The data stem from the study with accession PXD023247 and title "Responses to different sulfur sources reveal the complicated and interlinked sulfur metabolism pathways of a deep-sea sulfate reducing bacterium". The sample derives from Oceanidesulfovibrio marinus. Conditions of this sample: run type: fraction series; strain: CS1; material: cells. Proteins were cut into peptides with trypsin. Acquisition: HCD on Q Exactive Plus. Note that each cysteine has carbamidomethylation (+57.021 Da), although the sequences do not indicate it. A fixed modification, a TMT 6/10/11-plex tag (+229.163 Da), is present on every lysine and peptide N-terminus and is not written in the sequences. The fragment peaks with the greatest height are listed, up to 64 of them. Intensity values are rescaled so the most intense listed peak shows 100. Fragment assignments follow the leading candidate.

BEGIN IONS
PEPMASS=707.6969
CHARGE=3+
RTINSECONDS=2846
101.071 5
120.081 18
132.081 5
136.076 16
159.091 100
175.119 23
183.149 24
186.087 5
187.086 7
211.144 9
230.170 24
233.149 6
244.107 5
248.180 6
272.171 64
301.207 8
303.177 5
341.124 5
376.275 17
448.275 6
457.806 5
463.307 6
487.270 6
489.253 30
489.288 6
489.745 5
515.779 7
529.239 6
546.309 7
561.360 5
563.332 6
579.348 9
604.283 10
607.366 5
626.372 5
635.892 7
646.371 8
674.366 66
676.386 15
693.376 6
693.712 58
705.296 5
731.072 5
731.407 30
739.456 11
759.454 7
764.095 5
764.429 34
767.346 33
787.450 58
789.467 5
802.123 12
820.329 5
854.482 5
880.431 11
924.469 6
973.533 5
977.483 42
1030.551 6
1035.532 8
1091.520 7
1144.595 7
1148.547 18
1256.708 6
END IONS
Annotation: 159.09 [Imm-W], 674.37 [b(5)], 787.45 [b(6)], 977.48 [y(7)], 767.35 [y(5)], 489.25 [y(3)], 183.15 [PI-CO internal], 230.17 [intact tag], 175.12 [y(1)], 1148.55 [y(9)], 136.08 [Imm-Y], 880.43 [y(6)], 604.28 [y(4)], 211.14 [PI internal], 646.37 [a(5)], 1144.60 [b(9)], 546.31 [b(4)], 759.45 [a(6)], 1091.52 [y(8)], 1030.55 [b(8)], 489.29 [b(3)], 186.09 [GQ internal], 303.18 [y(2)], 101.07 [Imm-Q], 973.53 [b(7)], 244.11 [WG internal]
Peptide candidates:
1. SATGQLWGNPIYDWQR (0.99)
Calculated monoisotopic mass: 2120.0642 Da
Precursor mass error: +2.2 ppm
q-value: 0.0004
From protein: 4-alpha-glucanotransferase (malQ, A0A6P1ZBY7)
Cleavage: one end was not made by the enzyme